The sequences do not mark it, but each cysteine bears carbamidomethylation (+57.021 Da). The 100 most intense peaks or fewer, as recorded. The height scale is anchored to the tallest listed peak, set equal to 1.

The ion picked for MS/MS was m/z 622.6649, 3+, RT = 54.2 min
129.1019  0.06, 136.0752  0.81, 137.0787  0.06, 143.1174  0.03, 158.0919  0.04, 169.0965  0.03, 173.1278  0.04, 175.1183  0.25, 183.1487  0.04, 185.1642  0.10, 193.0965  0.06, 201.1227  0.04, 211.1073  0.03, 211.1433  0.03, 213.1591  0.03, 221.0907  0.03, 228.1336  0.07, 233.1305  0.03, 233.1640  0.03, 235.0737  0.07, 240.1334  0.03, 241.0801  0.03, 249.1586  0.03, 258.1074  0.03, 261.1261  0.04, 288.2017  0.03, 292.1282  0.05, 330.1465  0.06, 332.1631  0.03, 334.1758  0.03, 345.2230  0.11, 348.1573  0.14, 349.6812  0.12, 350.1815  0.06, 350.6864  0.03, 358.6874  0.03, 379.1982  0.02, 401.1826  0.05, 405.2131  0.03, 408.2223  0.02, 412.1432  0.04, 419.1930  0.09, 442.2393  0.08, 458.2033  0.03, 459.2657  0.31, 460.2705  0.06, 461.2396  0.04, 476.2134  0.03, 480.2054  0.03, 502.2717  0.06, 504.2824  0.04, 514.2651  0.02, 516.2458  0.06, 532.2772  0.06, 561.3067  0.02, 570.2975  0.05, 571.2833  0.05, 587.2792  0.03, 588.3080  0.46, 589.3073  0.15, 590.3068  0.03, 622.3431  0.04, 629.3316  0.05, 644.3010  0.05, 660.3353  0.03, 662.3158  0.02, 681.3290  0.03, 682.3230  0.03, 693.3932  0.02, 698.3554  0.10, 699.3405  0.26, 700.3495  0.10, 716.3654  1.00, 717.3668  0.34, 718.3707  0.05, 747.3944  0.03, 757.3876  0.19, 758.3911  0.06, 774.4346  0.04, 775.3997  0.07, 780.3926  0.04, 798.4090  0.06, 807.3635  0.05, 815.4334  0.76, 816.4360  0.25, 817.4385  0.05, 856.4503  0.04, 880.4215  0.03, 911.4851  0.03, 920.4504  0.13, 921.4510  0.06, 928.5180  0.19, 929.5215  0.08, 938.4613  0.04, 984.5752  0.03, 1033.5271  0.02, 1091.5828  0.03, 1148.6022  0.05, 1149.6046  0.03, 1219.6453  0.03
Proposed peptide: ISM[Dioxidation]LAVAGYLVQENGIR (confidence 45%)
Ions assigned: y1 175.1183; y2 288.2017; y3 345.2230; y4 459.2657; y5 588.3080; y6 716.3654; y6^2 358.6874; y7 815.4334; y7^2 408.2223; y8 928.5180; y9 1091.5828; y10 1148.6022; y11 1219.6453; b2 201.1227; b8 775.3997; b9 938.4613; y1-NH3 158.0919; y4-NH3 442.2393; y5-H2O 570.2975; y5-NH3 571.2833; y6-H2O 698.3554; y6-NH3 699.3405; y6-H2O^2 349.6812; y7-NH3 798.4090; y8-NH3 911.4851; b6-H2O 629.3316; b8-H2O 757.3876; b9-H2O 920.4504; b10-H2O 1033.5271; a2 173.1278; internal LV-CO 185.1642; internal GY-CO 193.0965; internal LV 213.1591; internal GY 221.0907; internal VQ 228.1336; internal QE 258.1074; internal AGY 292.1282; internal GYL 334.1758; internal M[Dioxidation]LA 348.1573; internal AGYL 405.2131; internal YLVQ 504.2824; immonium Y 136.0752; immonium Y 13C 137.0787; y6-H2O^2 13C 350.1815; y6-H2O^2 13C2 350.6864; y4 13C 460.2705; y5 13C 589.3073; y5 13C2 590.3068; y6-NH3 13C 700.3495; y6 13C 717.3668; y6 13C2 718.3707; b8-H2O 13C 758.3911; y7 13C 816.4360; y7 13C2 817.4385; b9-H2O 13C 921.4510; y8 13C 929.5215; y10 13C 1149.6046

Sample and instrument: Sample: Phaeodactylum tricornutum. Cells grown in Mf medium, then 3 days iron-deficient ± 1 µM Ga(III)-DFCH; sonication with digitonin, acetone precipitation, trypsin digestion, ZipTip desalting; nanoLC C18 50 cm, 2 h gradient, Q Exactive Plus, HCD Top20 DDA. Recorded for this sample: material: cells. Protein digestion was performed with trypsin. The mass spectrometer used for acquisition was Q Exactive Plus.